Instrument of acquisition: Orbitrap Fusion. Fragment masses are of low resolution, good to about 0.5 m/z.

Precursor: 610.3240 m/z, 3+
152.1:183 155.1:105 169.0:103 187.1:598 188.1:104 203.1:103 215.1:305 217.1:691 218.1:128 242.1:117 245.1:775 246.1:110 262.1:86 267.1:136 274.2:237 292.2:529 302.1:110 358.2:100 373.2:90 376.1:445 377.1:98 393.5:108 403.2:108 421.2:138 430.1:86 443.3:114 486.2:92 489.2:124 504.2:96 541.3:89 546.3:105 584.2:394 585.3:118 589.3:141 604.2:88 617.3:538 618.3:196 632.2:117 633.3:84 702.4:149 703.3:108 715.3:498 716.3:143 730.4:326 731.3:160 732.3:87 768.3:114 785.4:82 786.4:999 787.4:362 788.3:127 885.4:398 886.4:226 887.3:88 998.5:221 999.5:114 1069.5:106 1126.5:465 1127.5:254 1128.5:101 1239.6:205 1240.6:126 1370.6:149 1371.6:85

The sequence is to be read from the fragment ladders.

The neutral mass of the precursor (m/z 610.3240, 3+) is 1827.950 Da.

The y-ion series, read from the C-terminus, with a start of 19.018 (water plus a proton):
y ion 155.1: +136.1 = an unresolved gap
y ion 292.2: +137.1 = H
y ion 421.2: +129.0 = E
y ion 584.2: +163.0 = Y
y ion 715.3: +131.1 = M
y ion 786.4: +71.1 = A
y ion 885.4: +99.0 = V
y ion 998.5: +113.1 = L/I
y ion 1069.5: +71.0 = A
y ion 1126.5: +57.0 = G
y ion 1239.6: +113.1 = L/I
y ion 1370.6: +131.0 = M
Delta (MH+ - last y): 458.4 = an unresolved gap

Partial sequence: <458.4>MLGALVAMYEH<136.1>. L = Leu or Ile.

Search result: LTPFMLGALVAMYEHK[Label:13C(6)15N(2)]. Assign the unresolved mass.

LTPF weighs 458.253, for the gap of 458.4.
K[Label:13C(6)15N(2)] weighs 136.109, for the gap of 136.1.
The peptide's calculated mass is 1827.951 Da.

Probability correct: 0.99
Fragment ions:
- y1 +K[Label:13C(6)15N(2)], 155.1
- y2 +H, 292.2
- y3 +E, 421.2
- y4 +Y, 584.2
- y5 +M, 715.3
- y5^2+, 358.2
- y6 +A, 786.4
- y7 +V, 885.4
- y7^2+, 443.3
- y8 +L, 998.5
- y9 +A, 1069.5
- y10 +G, 1126.5
- y10^3+, 376.1
- y11 +L, 1239.6
- y12 +M, 1370.6
- b2 +LT, 215.1
- y2-H2O, 274.2
- y3-H2O, 403.2
- y6-H2O, 768.3
- a2, 187.1
- precursor-H2O^3+, 604.2
- y4 M+1, 585.3
- y5 M+1, 716.3
- y6 M+1, 787.4
- y7 M+1, 886.4
- y8 M+1, 999.5
- y10 M+1, 1127.5
- y11 M+1, 1240.6
- y12 M+1, 1371.6